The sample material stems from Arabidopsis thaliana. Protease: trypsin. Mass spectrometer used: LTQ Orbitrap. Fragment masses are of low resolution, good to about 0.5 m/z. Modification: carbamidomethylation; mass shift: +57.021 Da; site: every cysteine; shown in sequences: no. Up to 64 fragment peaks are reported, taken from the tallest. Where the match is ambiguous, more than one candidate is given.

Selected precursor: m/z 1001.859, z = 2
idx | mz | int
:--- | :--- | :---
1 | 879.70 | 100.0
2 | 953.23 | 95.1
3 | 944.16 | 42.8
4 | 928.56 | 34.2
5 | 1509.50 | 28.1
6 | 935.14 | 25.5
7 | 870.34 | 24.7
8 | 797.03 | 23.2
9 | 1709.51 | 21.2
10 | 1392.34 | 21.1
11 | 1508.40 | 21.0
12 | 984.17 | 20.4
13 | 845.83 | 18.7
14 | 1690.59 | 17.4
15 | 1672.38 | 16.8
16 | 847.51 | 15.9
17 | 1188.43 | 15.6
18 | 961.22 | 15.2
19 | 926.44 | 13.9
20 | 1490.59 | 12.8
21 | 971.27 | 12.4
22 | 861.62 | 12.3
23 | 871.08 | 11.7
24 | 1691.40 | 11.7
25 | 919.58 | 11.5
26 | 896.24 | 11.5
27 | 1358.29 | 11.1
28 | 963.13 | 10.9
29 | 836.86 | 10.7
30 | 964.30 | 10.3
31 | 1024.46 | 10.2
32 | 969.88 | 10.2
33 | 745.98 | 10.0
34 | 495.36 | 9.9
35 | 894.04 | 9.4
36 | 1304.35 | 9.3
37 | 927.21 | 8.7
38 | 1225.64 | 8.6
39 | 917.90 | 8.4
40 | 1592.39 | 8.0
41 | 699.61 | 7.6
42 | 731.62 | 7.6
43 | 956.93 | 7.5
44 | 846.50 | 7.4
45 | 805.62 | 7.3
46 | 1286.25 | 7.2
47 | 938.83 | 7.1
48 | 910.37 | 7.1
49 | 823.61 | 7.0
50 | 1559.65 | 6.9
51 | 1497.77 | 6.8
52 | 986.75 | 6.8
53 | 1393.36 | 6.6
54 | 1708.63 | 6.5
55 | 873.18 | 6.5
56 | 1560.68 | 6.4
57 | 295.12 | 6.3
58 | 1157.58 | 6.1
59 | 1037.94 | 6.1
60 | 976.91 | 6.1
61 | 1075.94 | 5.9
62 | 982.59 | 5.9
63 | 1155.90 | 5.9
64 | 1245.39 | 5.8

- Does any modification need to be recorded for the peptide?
  Yes, the peptide bears phosphorylation on S6 and oxidation on M10.

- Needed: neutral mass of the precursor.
  The expression (m/z − 1.00728) × 2 evaluates to 2001.703 Da.

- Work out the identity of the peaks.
  y2 at 295.12, y4 at 495.36, y7 at 846.50, y8 at 961.22, y11 at 1358.29, y14++ at 873.18, b9 at 1157.58, b10 at 1304.35, b12 at 1508.40, b14 at 1708.63, b7-NH3 at 910.37, b8-H3PO4 at 944.16, b8-H2O at 1024.46, b10-H2O at 1286.25, b12-H2O at 1490.59, b13-H3PO4 at 1497.77, b14-H2O at 1690.59, b15-H3PO4++ at 879.70, b15++ or y15-H2O++ at 928.56, precursor-H3PO4++ at 953.23, b14-H2O isotope at 1691.40

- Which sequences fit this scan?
  EEKEES(ph)DDDM(ox)GFSLFE (confidence 99%)

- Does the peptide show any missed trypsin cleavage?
  Yes; the enzyme missed 1, after K3.

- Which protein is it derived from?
  Large ribosomal subunit protein P2z (RPP2A, P51407), residues 100 to 115; it is shared, with other genes numbering 10.